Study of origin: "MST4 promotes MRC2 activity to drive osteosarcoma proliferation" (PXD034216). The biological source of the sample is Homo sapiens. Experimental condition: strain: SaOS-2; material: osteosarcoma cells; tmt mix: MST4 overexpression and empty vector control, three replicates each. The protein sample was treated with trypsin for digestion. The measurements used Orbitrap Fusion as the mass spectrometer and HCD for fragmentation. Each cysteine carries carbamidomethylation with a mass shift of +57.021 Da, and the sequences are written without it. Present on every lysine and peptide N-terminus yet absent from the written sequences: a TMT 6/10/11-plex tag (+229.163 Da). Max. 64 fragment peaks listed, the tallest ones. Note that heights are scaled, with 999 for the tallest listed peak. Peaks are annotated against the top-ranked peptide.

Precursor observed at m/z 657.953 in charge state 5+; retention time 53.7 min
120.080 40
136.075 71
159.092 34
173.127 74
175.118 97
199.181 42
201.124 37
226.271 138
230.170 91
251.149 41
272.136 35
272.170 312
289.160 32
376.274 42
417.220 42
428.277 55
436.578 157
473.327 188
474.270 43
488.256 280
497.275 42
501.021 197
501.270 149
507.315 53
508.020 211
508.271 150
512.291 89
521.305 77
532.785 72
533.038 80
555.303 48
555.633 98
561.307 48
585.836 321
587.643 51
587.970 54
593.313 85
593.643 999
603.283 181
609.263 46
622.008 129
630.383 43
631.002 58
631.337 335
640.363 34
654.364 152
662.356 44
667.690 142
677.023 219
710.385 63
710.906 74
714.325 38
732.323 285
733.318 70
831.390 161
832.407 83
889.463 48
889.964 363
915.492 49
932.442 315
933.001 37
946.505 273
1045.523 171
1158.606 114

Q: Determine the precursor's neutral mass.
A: The value is 3284.729 Da, the product of (m/z − 1.00728) and 5.

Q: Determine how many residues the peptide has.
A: The peptide is 24 residues long.

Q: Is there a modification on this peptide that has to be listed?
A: Nope.

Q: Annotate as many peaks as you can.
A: y1+ +R (175.118), y2+ +N (289.160), y3+ +Q (417.220), y4+ +A (488.256), y5+ +D (603.283), y6+ +E (732.323), y7+ +V (831.390), y8+ +T (932.442), y9+ +I (1045.523), y10+ +L (1158.606), b4++ (428.277), b6++ +WE (585.836), b7++ +H (654.364), b7+++ (436.578), b8++ +L (710.906), b8+++ (474.270), b9+++ +N (512.291), b10+++ +E (555.303), b11++ +D (889.964), b11+++ (593.643), b12++ +L (946.505), b12+++ (631.337), b13+++ +H (677.023), y2-NH3+ (272.136), int TV-CO (173.127), int TV (201.124), int HL (251.149), imm(W) (159.092), cleaved tag (230.170)

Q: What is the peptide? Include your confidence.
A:
1) GKPNWEHLNEDLHVLITVEDAQNR [99%]

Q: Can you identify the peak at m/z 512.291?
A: That peak, m/z 512.291, is b9+++: the first 9 residues (GKPNWEHLN), charge 3+.

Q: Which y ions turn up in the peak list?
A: y1, y2, y3, y4, y5, y6, y7, y8, y9 and y10.